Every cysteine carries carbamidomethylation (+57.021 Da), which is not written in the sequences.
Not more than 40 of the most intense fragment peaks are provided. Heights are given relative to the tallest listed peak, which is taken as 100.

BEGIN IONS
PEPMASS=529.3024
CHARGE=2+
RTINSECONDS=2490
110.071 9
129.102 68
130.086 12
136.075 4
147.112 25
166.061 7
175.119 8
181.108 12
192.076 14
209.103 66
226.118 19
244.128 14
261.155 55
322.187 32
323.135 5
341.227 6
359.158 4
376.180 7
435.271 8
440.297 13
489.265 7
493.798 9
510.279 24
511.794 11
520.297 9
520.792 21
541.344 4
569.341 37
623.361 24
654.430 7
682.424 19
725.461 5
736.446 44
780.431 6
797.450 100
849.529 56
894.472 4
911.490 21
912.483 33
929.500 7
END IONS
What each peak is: 129.102 is y1-H2O; 130.086 is y1-NH3; 147.112 is y1; 244.128 is y2-NH3; 261.155 is y2; 341.227 is b3; 359.158 is y3-NH3; 376.180 is y3; 440.297 is b4; 489.265 is y4; 520.297 is precursor-H2O^2; 520.792 is precursor-NH3^2; 541.344 is a5; 569.341 is b5; 654.430 is a6; 682.424 is b6; 797.450 is b7; 894.472 is b8-NH3; 911.490 is b8
Top candidate: RAIVELDNK
Estimated probability: 0.99
Calculated monoisotopic mass: 1056.5928 Da
Precursor mass error: -2.4 ppm
Cleavages seen: 6 of 8
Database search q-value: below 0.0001
Precursor neutral mass: 1056.590 Da
Looks chimeric with: AHLILPTHR [z=2] - 175.119 is y1; 209.103 is b2; 322.187 is b3; 435.271 is b4; 510.279 is y4; 623.361 is y5; 736.446 is y6; 849.529 is y7

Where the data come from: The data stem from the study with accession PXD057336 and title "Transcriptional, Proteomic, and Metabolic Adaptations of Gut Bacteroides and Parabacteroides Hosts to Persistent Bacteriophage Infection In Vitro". Digestion was done with trypsin. Fragmentation: HCD; instrument: Orbitrap Exploris 480.